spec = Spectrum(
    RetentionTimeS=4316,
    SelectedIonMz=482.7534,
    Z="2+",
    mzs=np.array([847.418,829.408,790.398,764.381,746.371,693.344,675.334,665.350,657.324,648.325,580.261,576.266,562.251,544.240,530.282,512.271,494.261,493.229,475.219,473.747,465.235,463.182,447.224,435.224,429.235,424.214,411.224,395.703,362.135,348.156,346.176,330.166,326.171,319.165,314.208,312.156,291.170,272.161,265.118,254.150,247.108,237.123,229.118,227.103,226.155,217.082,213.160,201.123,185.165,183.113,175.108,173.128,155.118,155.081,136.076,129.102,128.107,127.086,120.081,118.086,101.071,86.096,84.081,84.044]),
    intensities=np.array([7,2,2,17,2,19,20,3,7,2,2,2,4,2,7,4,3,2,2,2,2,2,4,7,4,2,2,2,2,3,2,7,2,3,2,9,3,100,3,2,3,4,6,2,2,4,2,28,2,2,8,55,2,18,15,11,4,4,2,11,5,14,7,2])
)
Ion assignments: imm. L/I 86.10; y1 118.09; internal PG-CO 127.09; imm. Y 136.08; internal PG 155.08; a2 173.13; y2 175.11; b2-H2O 183.11; internal VL-CO 185.17; b2 201.12; internal VL 213.16; internal DT 217.08; internal LD 229.12; internal TY-CO 237.12; internal TY-H2O 247.11; y3-H2O 254.15; internal TY 265.12; y3 272.16; internal LDT-H2O 312.16; b3 314.21; internal LDT 330.17; b4-H2O 411.22; b4 429.24; y4 435.22; precursor-H2O++ 473.75; internal LDTY 493.23; b5-H2O 512.27; b5 530.28; a6 665.35; b6-H2O 675.33; b6 693.34; y7-H2O 746.37; y7 764.38; b7 790.40; b8-H2O 829.41; b8 847.42
Shortlist:
- TVLDTYPGV: 0.99
Cleavages seen: 7 of 8
Protein's organism: Homo sapiens
Order not fixed by the main ion series: T1-V2

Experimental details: The sample was sourced from Homo sapiens. Data were acquired on peptides that had not been treated with a protease. Fragmentation: HCD; instrument: Orbitrap Fusion.